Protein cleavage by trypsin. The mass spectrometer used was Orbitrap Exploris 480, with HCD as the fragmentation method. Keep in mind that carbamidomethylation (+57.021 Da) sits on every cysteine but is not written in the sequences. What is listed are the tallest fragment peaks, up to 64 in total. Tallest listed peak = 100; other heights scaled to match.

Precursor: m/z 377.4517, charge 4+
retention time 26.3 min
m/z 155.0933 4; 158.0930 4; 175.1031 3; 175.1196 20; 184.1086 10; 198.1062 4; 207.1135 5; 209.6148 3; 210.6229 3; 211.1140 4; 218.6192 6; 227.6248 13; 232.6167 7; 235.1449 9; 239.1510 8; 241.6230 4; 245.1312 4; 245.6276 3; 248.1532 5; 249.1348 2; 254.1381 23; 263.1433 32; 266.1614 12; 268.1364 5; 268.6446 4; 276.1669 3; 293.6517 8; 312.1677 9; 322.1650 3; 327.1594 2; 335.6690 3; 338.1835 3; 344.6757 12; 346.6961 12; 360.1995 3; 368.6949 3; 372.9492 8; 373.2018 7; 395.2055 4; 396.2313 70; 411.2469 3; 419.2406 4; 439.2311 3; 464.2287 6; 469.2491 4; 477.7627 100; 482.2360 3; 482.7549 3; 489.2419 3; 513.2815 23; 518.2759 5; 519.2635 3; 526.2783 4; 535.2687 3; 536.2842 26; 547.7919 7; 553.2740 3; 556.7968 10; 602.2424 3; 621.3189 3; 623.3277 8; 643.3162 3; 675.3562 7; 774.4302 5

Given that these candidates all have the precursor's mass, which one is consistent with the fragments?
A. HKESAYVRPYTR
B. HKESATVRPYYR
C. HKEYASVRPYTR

Option A. The b and y ion matches total 17 for A, 12 for B and 12 for C.

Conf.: very strong
Labelled peaks:
mz,ion
477.7627,y7^2+
396.2313,y6^2+
536.2842,y4
513.2815,y8^2+
175.1196,y1
346.6961,y5^2+
266.1614,b2
556.7968,y9^2+
372.9492,parent-H2O^4+
373.2018,parent-H2O^4+ 13C
675.3562,y5-NH3
547.7919,y9-H2O^2+
232.6167,b4-H2O^2+
464.2287,b4-H2O
268.1364,b5-H2O^2+
774.4302,y6-NH3
248.1532,b2-H2O
518.2759,y4-H2O
241.6230,b4^2+
268.6446,y4^2+
158.0930,y1-NH3
211.1140,y3-H2O^2+
395.2055,b3
198.1062,b3^2+
419.2406,int(YVR)
469.2491,y7-NH3^2+
482.2360,b4
439.2311,y3
553.2740,b5
276.1669,y2
535.2687,b5-H2O
621.3189,y10^2+
338.1835,y5-NH3^2+
249.1348,b2-NH3